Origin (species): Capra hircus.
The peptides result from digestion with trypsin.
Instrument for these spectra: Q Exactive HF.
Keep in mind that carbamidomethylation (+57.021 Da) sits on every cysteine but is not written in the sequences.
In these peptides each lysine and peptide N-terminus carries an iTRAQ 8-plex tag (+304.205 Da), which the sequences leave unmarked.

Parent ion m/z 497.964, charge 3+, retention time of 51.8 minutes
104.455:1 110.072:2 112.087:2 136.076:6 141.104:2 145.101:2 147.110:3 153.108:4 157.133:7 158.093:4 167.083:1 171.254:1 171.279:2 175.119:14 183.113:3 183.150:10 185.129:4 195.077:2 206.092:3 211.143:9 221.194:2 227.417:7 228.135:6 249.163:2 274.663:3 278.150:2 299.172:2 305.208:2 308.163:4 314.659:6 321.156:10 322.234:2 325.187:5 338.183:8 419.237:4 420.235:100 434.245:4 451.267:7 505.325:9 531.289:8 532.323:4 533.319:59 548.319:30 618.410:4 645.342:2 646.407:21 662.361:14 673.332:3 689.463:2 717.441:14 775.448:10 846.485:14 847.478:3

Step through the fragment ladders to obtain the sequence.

Precursor at m/z 497.964 and 3+, hence neutral mass 1490.870 Da.

y ions read from the C-terminal end; the starting point is water plus a proton (19.018):
y1 175.119: +156.101 = R
y2 338.183: +163.064 = Y
y3 451.267: +113.084 = L/I
y4 548.319: +97.052 = P
y5 662.361: +114.042 = N
y6 775.448: +113.087 = L/I
y7 846.485: +71.037 = A
Last y ion to MH+: 645.39 = a gap, not read here

Here is the b series, read from the N-terminus and starting from a proton (1.007):
b1 420.235: +419.228 = D with the terminal +304.21
b2 533.319: +113.084 = L/I
b3 646.407: +113.088 = L/I
b4 717.441: +71.034 = A

The peptide assignment is DIIALNPLYR, for which the calculated mass is 1490.876 Da. The steps do not tell L from I, so the letters chosen there are not shown by the ladders.

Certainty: almost certain
Fragment ions: {"R-NH3 immonium": 112.087, "Y immonium": 136.076, "internal IA-CO": 157.133, "y1-NH3": 158.093, "y1": 175.119, "internal PL-CO": 183.150, "internal IA": 185.129, "internal PL": 211.143, "internal LN": 228.135, "y4^2": 274.663, "internal ALN": 299.172, "y2-NH3": 321.156, "internal LNP": 325.187, "y2": 338.183, "b1": 420.235, "y3-NH3": 434.245, "y3": 451.267, "a2": 505.325, "y4-NH3": 531.289, "b2": 533.319, "y4": 548.319, "a3": 618.410, "y5-NH3": 645.342, "b3": 646.407, "y5": 662.361, "b4": 717.441, "y6": 775.448, "y7": 846.485}